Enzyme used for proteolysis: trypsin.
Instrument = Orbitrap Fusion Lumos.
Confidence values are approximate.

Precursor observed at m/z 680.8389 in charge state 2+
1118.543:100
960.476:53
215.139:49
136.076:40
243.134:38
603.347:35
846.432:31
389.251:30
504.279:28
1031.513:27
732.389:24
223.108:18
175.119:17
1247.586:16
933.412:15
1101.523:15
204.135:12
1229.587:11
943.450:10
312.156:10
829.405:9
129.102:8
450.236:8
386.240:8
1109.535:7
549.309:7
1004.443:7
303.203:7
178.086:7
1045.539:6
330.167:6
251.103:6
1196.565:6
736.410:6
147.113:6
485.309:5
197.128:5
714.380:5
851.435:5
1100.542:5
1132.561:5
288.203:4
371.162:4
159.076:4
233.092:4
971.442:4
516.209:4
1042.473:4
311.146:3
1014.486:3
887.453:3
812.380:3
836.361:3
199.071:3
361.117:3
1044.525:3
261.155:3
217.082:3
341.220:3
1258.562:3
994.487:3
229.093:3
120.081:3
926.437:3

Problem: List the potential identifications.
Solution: LESANNEVDTLR (confident)

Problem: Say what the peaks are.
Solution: 159.076 internal-SA, 175.119 y1+, 199.071 internal-ES-H2O, 215.139 a2+, 217.082 internal-ES, 229.093 internal-NN, 243.134 b2+, 288.203 y2+, 312.156 b3-H2O+, 330.167 b3+, 389.251 y3+, 504.279 y4+, 603.347 y5+, 714.380 y6-H2O+, 732.389 y6+, 829.405 y7-NH3+, 846.432 y7+, 943.450 y8-NH3+, 960.476 y8+, 1014.486 y9-NH3+, 1031.513 y9+, 1100.542 y10-H2O+, 1101.523 y10-NH3+, 1118.543 y10+, 1229.587 y11-H2O+, 1247.586 y11+
Looks chimeric with: YSGGGSDSVVM(ox)VGK [z=2] - 147.113 y1+, 204.135 y2+, 251.103 b2+, 303.203 y3+, 450.236 y4+, 549.309 y5+, 994.487 y10+